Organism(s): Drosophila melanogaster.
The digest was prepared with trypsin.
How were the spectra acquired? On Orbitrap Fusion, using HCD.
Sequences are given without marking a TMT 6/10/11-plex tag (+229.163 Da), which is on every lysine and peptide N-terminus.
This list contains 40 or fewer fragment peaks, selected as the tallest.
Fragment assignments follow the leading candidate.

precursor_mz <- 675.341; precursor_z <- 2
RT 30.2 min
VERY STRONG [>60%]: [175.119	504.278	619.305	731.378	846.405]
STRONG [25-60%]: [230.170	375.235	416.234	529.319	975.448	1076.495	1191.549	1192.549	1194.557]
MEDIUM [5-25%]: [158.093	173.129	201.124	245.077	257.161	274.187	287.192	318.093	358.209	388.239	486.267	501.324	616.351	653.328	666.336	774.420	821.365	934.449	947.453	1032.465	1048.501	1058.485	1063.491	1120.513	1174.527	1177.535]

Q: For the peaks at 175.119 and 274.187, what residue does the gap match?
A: It works out to 99.068, which fits valine (V) (residue mass 99.068).

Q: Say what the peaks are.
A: 158.093 [y1-NH3], 173.129 [internal IS-CO], 175.119 [y1], 201.124 [internal IS], 230.170 [cleaved tag], 245.077 [internal DE], 257.161 [y2-NH3], 274.187 [y2], 287.192 [b1], 318.093 [internal SDD], 358.209 [y3-NH3], 375.235 [y3], 388.239 [a2], 416.234 [b2], 486.267 [y4-H2O], 501.324 [a3], 504.278 [y4], 529.319 [b3], 616.351 [b4], 619.305 [y5], 666.336 [p-H2O++], 731.378 [b5], 821.365 [y7], 846.405 [b6], 934.449 [y8], 947.453 [a7], 975.448 [b7], 1048.501 [a8], 1058.485 [b8-H2O], 1063.491 [y9], 1076.495 [b8]

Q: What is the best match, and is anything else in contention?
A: GEISDDETVR
Match confidence: high